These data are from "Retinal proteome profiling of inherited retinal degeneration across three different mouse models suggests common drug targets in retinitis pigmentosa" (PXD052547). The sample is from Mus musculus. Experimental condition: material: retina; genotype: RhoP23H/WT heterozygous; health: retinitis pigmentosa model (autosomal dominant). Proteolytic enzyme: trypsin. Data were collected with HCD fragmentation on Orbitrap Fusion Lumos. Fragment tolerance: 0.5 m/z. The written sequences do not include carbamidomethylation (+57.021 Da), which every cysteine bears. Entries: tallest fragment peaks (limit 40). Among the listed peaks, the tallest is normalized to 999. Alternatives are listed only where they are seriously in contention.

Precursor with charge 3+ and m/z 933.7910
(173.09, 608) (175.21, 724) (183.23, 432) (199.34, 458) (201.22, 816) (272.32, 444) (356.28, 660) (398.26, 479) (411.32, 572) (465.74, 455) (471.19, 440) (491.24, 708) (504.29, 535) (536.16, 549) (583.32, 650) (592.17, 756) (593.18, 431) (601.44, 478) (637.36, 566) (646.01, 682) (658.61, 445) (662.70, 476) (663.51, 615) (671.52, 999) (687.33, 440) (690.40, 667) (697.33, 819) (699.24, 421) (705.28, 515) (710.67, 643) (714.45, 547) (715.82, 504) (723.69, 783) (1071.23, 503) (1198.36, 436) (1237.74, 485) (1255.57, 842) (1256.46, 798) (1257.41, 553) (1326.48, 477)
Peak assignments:
mz,ion
175.21,y1 +R
637.36,y4 +FWE
1255.57,y11
1326.48,y12 +A
697.33,b6
671.52,b12(2+)
1256.46,y11 M+1
Suggested sequence: KVIEINPYLLGTMAGGAADCSFWER selected as M+1
ID confidence: 0.50
Other contenders: KVIEIN[Deamidated]PYLLGTMAGGAADCSFWER (confidence 0.10)
The extra dalton could be deamidation or an isotope peak.
Neutral mass: 2798.351 Da (M+1 peak)